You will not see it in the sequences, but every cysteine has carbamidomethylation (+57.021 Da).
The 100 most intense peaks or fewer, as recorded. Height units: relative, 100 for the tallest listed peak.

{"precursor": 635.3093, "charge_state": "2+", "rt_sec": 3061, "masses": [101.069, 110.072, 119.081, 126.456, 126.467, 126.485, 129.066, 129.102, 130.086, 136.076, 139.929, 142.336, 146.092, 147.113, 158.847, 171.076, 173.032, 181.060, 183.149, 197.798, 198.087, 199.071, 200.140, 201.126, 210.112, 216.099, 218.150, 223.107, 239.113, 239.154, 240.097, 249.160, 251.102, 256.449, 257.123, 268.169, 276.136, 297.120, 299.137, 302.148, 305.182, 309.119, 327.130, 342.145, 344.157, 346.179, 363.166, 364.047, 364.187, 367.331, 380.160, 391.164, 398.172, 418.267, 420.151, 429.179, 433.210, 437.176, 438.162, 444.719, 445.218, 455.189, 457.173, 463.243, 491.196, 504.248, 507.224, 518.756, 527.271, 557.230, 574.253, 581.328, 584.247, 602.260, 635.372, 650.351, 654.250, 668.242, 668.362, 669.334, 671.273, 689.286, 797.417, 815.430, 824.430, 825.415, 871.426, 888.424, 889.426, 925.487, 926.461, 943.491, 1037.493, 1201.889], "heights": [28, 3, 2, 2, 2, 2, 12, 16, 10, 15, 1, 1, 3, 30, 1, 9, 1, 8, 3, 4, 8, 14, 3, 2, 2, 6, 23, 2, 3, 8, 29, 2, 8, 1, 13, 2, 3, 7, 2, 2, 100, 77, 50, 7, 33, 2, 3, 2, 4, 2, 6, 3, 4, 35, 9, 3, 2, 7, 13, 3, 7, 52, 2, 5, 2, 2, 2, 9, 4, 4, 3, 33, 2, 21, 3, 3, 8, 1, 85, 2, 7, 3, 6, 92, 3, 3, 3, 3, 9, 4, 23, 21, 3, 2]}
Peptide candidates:
1. [-17.0265]-QSQQFSYISAK, 0.99
Modifications: cyclisation to pyroglutamate on the N-terminus
Precursor mass error: +0.3 ppm
Matched intensity: 79%
Backbone bonds with an ion: 9 of 10
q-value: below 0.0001
Protein: Glutaminase GtaA (SMACR_06286, A0A8S8ZZ04)
Neutral mass: 1268.604 Da
Order not fixed by the main ion series: Q1-S2
Peak annotations: 147.113 [y1], 218.150 [y2], 305.182 [y3], 418.267 [y4], 581.328 [y5], 668.362 [y6], 815.430 [y7], 943.491 [y8], 199.071 [b2], 327.130 [b3], 455.189 [b4], 602.260 [b5], 689.286 [b6], 129.102 [y1-H2O], 130.086 [y1-NH3], 200.140 [y2-H2O], 201.126 [y2-NH3], 650.351 [y6-H2O], 797.417 [y7-H2O], 925.487 [y8-H2O], 926.461 [y8-NH3], 463.243 [y8-H2O 2+], 527.271 [y9-H2O 2+], 181.060 [b2-H2O], 309.119 [b3-H2O], 437.176 [b4-H2O], 438.162 [b4-NH3], 584.247 [b5-H2O], 671.273 [b6-H2O], 171.076 [a2], 299.137 [a3], 198.087 [internal SQ-H2O], 216.099 [internal SQ], 223.107 [internal SY-CO], 251.102 [internal SY], 257.123 [internal QQ], 276.136 [internal QF], 344.157 [internal SQQ], 346.179 [internal SYI-H2O], 363.166 [internal QFS], 364.187 [internal SYI], 380.160 [internal FSY-H2O], 398.172 [internal FSY], 136.076 [imm(Y)]

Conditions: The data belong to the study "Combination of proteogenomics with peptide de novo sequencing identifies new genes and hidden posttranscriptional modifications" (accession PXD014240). Organism: Sordaria macrospora. Recorded for this sample: strain: R19027 (wild type); genotype: wild type; genome: PRJNA391581; material: mycelium; time: 7 days; medium: BMM liquid medium; method: trypsin digestion, pH 8. Digest: trypsin.